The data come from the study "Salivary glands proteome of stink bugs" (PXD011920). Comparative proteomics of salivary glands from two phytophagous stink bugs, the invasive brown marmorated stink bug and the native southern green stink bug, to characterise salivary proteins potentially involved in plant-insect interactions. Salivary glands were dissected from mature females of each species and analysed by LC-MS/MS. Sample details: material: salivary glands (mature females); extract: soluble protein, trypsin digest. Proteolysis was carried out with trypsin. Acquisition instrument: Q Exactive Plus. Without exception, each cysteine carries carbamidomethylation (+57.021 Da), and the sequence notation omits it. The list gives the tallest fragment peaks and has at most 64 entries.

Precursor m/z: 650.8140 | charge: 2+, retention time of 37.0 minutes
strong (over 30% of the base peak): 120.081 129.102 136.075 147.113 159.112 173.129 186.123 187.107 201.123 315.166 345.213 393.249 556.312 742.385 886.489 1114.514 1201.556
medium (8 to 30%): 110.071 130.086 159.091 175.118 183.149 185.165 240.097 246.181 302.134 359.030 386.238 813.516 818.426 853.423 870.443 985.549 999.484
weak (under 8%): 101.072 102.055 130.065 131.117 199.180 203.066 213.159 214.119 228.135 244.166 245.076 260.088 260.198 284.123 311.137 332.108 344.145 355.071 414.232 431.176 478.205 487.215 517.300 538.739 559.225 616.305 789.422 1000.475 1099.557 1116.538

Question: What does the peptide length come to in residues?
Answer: 10 residues long.

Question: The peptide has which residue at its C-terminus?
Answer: Lysine, symbol K.

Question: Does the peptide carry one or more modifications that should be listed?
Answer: No, none.

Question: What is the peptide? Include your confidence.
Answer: VSDEQWYFVK [99%]

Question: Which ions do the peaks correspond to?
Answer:
  101.07 Imm-Q
  102.06 Imm-E
  120.08 Imm-F
  129.10 y1-H2O
  130.09 y1-NH3
  136.08 Imm-Y
  147.11 y1
  159.09 Imm-W
  159.11 a2
  187.11 b2
  203.07 internal SD
  245.08 internal DE
  246.18 y2
  284.12 b3-H2O
  302.13 b3
  311.14 internal YF
  332.11 internal SDE
  393.25 y3
  431.18 b4
  478.21 internal QWY
  556.31 y4
  559.23 b5
  742.39 y5
  853.42 y6-NH3
  870.44 y6
  999.48 y7
  1114.51 y8
  1201.56 y9

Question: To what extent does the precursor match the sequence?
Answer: m/z calculated: 650.8141. Resulting error: -0.1 ppm.

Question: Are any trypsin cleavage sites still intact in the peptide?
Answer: The peptide contains none.

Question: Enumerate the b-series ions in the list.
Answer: b2, b3, b4 and b5.